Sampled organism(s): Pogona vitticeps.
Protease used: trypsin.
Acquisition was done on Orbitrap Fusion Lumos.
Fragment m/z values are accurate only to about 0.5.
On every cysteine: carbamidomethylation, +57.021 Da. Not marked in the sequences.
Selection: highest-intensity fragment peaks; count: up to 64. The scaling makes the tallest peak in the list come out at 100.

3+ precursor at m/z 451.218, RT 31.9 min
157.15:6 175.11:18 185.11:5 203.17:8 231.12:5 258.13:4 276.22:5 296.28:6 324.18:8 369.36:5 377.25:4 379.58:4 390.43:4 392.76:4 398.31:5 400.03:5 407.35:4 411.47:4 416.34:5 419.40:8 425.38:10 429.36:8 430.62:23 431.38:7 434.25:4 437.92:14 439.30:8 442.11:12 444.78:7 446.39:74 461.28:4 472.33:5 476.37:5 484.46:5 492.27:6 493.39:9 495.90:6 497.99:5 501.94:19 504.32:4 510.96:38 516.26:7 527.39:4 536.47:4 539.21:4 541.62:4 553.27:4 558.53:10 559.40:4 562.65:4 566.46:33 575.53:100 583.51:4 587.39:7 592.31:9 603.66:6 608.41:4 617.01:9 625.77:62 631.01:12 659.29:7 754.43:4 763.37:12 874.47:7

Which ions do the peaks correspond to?
y(1) +R: 175.11
y(6)++: 446.39
y(7)++ +E: 510.96
y(8)++ +E: 575.53
y(9)++ +T: 625.77
b(2) +TT: 203.17
b(4) +EE: 461.28
y(7)-H2O++: 501.94
y(8)-H2O++: 566.46
y(9)-H2O++: 617.01
b(2)-H2O: 185.11

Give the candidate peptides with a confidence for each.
{"TTEEPYHRYR": "99%"}